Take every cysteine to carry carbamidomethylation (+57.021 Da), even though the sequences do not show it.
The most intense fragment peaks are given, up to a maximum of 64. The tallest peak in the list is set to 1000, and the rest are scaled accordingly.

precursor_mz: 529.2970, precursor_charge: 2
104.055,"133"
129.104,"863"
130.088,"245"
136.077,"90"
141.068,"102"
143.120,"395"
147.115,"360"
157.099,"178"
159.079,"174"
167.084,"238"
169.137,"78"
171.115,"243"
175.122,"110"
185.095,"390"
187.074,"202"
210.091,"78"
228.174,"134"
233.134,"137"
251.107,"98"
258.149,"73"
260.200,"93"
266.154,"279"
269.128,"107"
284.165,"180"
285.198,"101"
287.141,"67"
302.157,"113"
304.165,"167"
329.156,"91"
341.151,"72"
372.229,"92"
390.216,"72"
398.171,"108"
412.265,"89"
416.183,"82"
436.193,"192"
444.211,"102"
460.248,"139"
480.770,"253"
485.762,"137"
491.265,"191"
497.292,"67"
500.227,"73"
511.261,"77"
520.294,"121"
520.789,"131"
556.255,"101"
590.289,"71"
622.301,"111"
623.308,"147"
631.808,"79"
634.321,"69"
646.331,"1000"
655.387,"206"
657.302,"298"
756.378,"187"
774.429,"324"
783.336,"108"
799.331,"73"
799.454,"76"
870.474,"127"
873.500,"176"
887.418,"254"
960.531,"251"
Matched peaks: y1-H2O+ 129.104; y1-NH3+ 130.088; y1+ 147.115; a2+ 157.099; b2-H2O+ 167.084; b2+ 185.095; y2-H2O+ 258.149; b3-H2O+ 266.154; b3+ 284.165; b4+ 412.265; y3+ 436.193; y8++ 480.770; int. PICE 500.227; prec-H2O++ 520.294; y5+ 646.331; y6+ 774.429; y7+ 873.500; y8+ 960.531
Sequence: PSVKPICEK
Assignment confidence: confident, 99%
Also possible: -
PTMs: only the fixed ones
Formula: C46H80N12O14S
Theoretical neutral mass: 1056.5638 Da
Intensity explained: 47%
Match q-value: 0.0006
Precursor neutral mass: 1056.579 Da

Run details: Experimental condition: material: bacterial cells; medium: meat simulation medium; time: exponential growth phase. The peptides result from digestion with trypsin. How were the spectra acquired? On Q Exactive HF-X, using HCD.